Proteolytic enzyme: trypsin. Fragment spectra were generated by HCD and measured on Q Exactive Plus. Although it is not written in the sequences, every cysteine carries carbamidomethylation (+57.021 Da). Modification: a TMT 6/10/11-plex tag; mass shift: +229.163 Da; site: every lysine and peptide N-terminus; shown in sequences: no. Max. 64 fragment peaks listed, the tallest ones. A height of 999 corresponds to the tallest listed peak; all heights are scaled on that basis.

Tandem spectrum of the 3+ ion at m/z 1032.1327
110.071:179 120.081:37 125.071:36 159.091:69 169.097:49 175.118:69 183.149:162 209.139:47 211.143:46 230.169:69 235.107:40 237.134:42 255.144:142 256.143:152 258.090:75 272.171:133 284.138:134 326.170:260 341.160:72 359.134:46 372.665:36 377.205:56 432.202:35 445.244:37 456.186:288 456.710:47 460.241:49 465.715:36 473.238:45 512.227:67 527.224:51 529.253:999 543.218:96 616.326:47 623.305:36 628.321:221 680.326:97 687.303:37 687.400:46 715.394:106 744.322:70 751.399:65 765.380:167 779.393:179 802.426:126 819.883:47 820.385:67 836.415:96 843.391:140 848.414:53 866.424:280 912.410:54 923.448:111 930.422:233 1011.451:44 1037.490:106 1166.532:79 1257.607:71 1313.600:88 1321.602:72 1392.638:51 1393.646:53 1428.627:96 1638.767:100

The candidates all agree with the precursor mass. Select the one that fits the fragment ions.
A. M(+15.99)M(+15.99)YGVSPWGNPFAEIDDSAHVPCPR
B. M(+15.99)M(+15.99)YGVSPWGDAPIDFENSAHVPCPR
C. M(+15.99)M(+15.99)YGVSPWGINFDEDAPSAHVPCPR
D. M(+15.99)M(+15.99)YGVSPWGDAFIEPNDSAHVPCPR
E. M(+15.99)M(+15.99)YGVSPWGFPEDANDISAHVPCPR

Answer B: M(+15.99)M(+15.99)YGVSPWGDAPIDFENSAHVPCPR.

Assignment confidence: confident, 99%
Peak labels: 175.12 y1; 272.17 y2; 432.20 y3; 529.25 y4; 628.32 y5; 765.38 y6; 836.42 y7; 923.45 y8; 1037.49 y9; 1166.53 y10; 1313.60 y11; 1428.63 y12; 1638.77 y14; 819.88 y14++; 377.21 b1; 687.30 b3; 744.32 b4; 843.39 b5; 930.42 b6; 255.14 y2-NH3; 512.23 y4-NH3; 460.24 b2-CH4SO; 623.31 b3-CH4SO; 680.33 b4-CH4SO; 779.39 b5-CH4SO; 866.42 b6-CH4SO; 912.41 b6-H2O; 1321.60 b10-CH4SO; 1392.64 b11-CH4SO; 169.10 int(AP); 183.15 int(PI-CO); 209.14 int(HV-CO); 211.14 int(PI); 237.13 int(HV); 256.14 int(PW-CO); 258.09 int(PC); 284.14 int(PW); 326.17 int(PID); 341.16 int(PWG); 359.13 int(WGD); 456.19 int(PWGD); 473.24 int(PIDF); 527.22 int(PWGDA); 110.07 immonium H; 120.08 immonium F; 159.09 immonium W; 230.17 tag ion; 820.39 y14++ M+1; 1393.65 b11-CH4SO M+1